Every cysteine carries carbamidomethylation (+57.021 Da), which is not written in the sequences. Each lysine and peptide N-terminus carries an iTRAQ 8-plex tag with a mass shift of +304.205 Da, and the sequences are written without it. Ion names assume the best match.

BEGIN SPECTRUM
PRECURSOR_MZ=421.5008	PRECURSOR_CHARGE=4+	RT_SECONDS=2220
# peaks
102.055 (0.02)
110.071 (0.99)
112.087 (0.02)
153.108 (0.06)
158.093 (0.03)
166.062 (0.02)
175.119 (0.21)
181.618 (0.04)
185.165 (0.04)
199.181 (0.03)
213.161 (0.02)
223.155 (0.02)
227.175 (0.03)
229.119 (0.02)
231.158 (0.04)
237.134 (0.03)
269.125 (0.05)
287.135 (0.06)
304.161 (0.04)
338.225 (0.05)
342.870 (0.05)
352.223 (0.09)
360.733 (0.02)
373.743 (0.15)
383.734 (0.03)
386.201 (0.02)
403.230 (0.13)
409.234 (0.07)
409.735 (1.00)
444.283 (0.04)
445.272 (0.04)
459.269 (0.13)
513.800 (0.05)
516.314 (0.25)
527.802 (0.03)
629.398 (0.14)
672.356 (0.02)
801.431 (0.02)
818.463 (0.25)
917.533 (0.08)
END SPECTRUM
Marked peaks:
  102.055 imm(E)
  110.071 imm(H)
  112.087 imm(R-NH3)
  158.093 y1-NH3
  175.119 y1
  185.165 int LV-CO
  199.181 int LL-CO
  213.161 int LV
  227.175 int LL
  229.119 int VE
  231.158 b1(2+)
  237.134 int VH
  287.135 y2-NH3
  304.161 y2
  352.223 b3(2+)
  383.734 y6(2+)
  386.201 y3-NH3
  403.230 y3
  409.735 b4(2+)
  459.269 b5(2+)
  516.314 y4
  527.802 b6(2+)
  629.398 y5
  801.431 b4-NH3
  818.463 b4
  917.533 b5
Shortlist:
1) RIEDVHLLVER [99%]
Precursor mass error: -2.4 ppm | Residues the ladder does not order: I2-E3

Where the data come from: The biological material was derived from Capra hircus. Conditions of this sample: strain: Anhui white goat; material: ovary; itraq mix: prepubertal and pubertal ovaries. The proteins had been digested by trypsin. Instrument for these spectra: Q Exactive HF.